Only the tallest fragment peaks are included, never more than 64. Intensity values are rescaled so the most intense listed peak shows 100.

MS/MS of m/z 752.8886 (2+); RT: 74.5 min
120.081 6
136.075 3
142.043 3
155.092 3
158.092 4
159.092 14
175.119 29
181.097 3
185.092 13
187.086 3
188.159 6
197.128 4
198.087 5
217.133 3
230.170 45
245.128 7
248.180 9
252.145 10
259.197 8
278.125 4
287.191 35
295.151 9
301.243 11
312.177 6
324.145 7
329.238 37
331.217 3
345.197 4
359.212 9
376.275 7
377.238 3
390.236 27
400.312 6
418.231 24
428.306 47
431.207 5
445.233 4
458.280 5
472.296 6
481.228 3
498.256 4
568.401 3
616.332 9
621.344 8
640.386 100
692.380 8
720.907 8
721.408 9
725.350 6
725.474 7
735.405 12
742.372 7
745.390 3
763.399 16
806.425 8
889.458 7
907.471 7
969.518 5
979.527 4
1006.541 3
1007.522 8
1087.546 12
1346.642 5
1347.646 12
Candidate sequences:
1) [+229.1629]-GMPTFPFWHR (0.99)
Molecular formula: C70[13C]4H102N17[15N]O14S
Cleavages seen: 7 of 9
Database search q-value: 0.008
Source protein: Hemocyanin type 1 (A0A7R6RYX0)
Precursor neutral mass: 1503.763 Da
Stretches of unproven order: P3-T4, P6-F7
Assigned peaks:
120.081 6 Imm-F
136.075 3 ?
142.043 3 ?
155.092 3 ?
158.092 4 y1-NH3
159.092 14 Imm-W
175.119 29 y1
181.097 3 ?
185.092 13 ?
187.086 3 ?
188.159 6 ?
197.128 4 ?
198.087 5 ?
217.133 3 ?
230.170 45 tag ion
245.128 7 ?
248.180 9 ?
252.145 10 ?
259.197 8 a1
278.125 4 ?
287.191 35 b1
295.151 9 y2-NH3
301.243 11 ?
312.177 6 y2
324.145 7 ?
329.238 37 ?
331.217 3 ?
345.197 4 ?
359.212 9 ?
376.275 7 ?
377.238 3 ?
390.236 27 a2
400.312 6 ?
418.231 24 b2
428.306 47 ?
431.207 5 internal-PFW
445.233 4 ?
458.280 5 ?
472.296 6 ?
481.228 3 y3-NH3
498.256 4 y3
568.401 3 ?
616.332 9 b4
621.344 8 ?
640.386 100 ?
692.380 8 ?
720.907 8 ?
721.408 9 ?
725.350 6 y5-NH3
725.474 7 ?
735.405 12 a5
742.372 7 y5
745.390 3 b5-H2O
763.399 16 b5
806.425 8 ?
889.458 7 ?
907.471 7 ?
969.518 5 ?
979.527 4 a7
1006.541 3 ?
1007.522 8 b7
1087.546 12 y8
1346.642 5 ?
1347.646 12 ?

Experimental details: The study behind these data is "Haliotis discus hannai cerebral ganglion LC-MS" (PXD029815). Sample organism: Haliotis discus hannai. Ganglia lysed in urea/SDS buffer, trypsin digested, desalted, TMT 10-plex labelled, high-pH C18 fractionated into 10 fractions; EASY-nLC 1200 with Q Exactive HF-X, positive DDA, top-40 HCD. Sample details: run type: fraction series; material: cerebral ganglion; time of day: 00:00 (group D) and 12:00 (group L) mixed in TMT set. Proteins were subjected to digestion with trypsin. Fragmented using HCD.